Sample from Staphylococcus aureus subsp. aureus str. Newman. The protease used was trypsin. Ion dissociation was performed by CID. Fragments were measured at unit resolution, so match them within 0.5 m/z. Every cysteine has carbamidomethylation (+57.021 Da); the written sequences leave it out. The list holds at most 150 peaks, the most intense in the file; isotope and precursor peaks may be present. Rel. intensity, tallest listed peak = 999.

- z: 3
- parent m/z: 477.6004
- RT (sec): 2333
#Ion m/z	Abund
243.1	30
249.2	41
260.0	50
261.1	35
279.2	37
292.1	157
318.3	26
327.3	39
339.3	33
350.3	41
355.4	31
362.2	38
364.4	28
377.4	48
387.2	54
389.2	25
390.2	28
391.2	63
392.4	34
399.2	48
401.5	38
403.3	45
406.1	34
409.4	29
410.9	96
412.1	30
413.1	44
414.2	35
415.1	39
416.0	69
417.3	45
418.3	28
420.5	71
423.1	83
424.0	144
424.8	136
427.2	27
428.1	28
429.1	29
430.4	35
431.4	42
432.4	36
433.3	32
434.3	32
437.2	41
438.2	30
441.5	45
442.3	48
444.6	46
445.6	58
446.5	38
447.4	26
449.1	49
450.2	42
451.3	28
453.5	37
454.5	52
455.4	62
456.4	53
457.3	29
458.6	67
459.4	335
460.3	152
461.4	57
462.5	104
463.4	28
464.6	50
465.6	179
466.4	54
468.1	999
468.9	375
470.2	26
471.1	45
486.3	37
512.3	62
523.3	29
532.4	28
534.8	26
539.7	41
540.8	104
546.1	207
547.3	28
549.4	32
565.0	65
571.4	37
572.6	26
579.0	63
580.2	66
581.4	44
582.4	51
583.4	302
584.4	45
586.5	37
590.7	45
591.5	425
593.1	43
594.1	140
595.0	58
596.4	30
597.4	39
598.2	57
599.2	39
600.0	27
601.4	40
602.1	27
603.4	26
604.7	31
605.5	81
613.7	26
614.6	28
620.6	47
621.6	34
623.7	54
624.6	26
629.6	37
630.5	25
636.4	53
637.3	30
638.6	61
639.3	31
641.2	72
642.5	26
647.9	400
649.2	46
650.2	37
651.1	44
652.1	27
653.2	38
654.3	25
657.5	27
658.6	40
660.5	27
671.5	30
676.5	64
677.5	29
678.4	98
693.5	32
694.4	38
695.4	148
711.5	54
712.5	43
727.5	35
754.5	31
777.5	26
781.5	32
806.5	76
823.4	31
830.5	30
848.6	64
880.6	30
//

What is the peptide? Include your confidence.
  K(+8)LTGVFGHPVSDR(+10) (prob. 0.99)

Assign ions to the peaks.
292.1 y(5)^2, 462.5 y(8)^2, 486.3 y(4), 540.8 y(10)^2, 583.4 y(5), 584.4 y(5)+i, 591.5 y(11)^2, 647.9 y(12)^2, 711.5 b(7)